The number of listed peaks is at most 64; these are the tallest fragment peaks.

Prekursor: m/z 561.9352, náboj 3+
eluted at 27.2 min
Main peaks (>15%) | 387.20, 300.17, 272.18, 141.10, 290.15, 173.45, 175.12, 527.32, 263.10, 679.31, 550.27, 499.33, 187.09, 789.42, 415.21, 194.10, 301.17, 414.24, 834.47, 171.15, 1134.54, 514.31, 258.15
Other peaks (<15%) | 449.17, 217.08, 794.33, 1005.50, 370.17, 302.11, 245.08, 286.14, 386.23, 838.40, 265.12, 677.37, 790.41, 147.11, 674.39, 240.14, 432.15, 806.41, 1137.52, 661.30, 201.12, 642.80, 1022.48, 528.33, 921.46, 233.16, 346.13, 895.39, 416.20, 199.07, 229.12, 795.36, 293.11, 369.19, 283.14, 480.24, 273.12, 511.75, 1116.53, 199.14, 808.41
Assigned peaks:
y1+ +R: 175.12
y2+ +N[Deamidated]: 290.15
y3+ +P: 387.20
y3++: 194.10
y4+ +Y: 550.27
y5+ +E: 679.31
y6+ +D: 794.33
y7+ +T: 895.39
b4+: 414.24
b5+ +I: 527.32
b6+ +F: 674.39
b7+ +D: 789.42
b9+ +TD: 1005.50
b10+ +E: 1134.54
y2-NH3+: 273.12
y3-NH3+: 370.17
y5-H2O+: 661.30
b3-H2O+: 283.14
b10-H2O+: 1116.53
a5+: 499.33
internal GDI: 286.14
Top candidate: KGDIIFDTDEYPN[Deamidated]R
Chance of being right: 0.98
Share of listed intensity explained: 41%
Backbone bonds with an ion: 10 of 13
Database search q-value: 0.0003
Protein match: Acetyl-CoA C-acetyltransferase (atoB, D5RE94)
Precursor neutral mass: 1682.784 Da
Residues the ladder does not order: K1-I4

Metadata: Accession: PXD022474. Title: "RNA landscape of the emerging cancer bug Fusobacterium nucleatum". The material is from Fusobacterium nucleatum subsp. nucleatum ATCC 23726. Sample details: strain: ATCC 23726. The digesting enzyme was trypsin. Setup: Orbitrap Fusion, HCD.